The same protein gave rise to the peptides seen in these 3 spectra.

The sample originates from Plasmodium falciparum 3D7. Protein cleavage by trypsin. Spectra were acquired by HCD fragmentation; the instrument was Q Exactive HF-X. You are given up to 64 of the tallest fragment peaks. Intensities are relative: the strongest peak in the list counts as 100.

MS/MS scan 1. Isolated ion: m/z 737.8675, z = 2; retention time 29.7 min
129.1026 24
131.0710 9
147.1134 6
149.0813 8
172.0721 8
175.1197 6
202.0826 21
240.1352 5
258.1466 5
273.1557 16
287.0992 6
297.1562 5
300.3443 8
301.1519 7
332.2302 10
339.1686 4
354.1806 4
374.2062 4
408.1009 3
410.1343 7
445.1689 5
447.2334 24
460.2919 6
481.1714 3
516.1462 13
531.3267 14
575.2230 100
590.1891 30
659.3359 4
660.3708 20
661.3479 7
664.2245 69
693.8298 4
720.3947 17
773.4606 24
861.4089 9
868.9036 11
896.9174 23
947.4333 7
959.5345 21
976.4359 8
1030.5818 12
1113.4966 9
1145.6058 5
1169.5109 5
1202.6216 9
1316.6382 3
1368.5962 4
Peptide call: ASNGDAWIEAQGKK
Confidence in the match: 99%
Peak labels: y1-18 = 129.10, y1 = 147.11, NGD internal = 287.10, y3 = 332.23, b5 = 445.17, y4 = 460.29, y5 = 531.33, y6 = 660.37, y7 = 773.46, y8 = 959.53, y9 = 1030.58, y10 = 1145.61, y11 = 1202.62

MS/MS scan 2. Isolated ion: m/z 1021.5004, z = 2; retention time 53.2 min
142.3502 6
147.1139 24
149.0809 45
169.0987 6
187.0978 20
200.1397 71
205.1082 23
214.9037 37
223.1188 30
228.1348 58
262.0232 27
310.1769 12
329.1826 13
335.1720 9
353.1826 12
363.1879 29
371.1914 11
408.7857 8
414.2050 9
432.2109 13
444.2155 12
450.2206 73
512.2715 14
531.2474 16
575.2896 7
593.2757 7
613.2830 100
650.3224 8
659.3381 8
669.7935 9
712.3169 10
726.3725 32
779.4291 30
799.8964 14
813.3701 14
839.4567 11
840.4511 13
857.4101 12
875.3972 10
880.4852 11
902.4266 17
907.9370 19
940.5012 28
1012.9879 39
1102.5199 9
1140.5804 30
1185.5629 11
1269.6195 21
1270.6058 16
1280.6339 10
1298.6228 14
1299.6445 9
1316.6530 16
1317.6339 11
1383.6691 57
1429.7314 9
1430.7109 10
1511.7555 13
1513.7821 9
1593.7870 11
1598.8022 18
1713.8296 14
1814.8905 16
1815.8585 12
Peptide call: NLTDSKNEAETLIYSSEK
Confidence in the match: 99%
Peak labels: y1 = 147.11, a2 = 200.14, b2 = 228.13, b3 = 329.18, y3 = 363.19, y4-18 = 432.21, b4 = 444.22, y4 = 450.22, b5 = 531.25, b11-18^2 = 593.28, y5 = 613.28, b6 = 659.34, y6 = 726.37, y14^2 = 799.90, y7 = 839.46, y15^2 = 857.41, b16-17^2 = 875.40, b8 = 902.43, y16^2 = 907.94, y8 = 940.50, p-17^2 = 1012.99, b10 = 1102.52, y10 = 1140.58, y11 = 1269.62, b12-18 = 1298.62, b12 = 1316.65, y12 = 1383.67, b13 = 1429.73, y13 = 1511.76, y14 = 1598.80, y15 = 1713.83, y16 = 1814.89

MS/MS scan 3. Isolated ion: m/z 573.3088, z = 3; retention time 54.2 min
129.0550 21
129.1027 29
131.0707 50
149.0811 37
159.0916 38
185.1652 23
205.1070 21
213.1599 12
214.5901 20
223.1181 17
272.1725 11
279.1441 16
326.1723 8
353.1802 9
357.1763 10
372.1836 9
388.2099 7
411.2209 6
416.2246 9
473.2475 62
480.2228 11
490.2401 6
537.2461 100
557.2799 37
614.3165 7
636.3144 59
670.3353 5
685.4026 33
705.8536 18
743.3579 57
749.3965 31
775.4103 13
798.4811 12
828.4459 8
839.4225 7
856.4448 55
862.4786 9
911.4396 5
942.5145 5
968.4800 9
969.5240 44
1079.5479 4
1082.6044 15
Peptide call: KEEINEIILVGGM(+15.99)TR
Confidence in the match: 99%
Peak labels: LV-28 internal = 185.17, LV internal = 213.16, EIN internal = 357.18, b6^2 = 372.18, y4-64 = 416.22, y5-64 = 473.25, y4 = 480.22, y5 = 537.25, b5 = 614.32, y6 = 636.31, y7-64 = 685.40, b6 = 743.36, y7 = 749.40, y8-64 = 798.48, a7 = 828.45, b7-17 = 839.42, b7 = 856.44, y8 = 862.48, b8 = 969.52, b9 = 1082.60

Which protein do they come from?
Heat shock protein 70 (PF3D7_1134000, Q8II24).

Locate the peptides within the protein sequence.
ASNGDAWIEAQGKK (135-148), KEEINEIILVGGMTR (365-379), NLTDSKNEAETLIYSSEK (565-582).

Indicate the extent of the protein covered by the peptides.
In residues: 47 of 663, or 7%.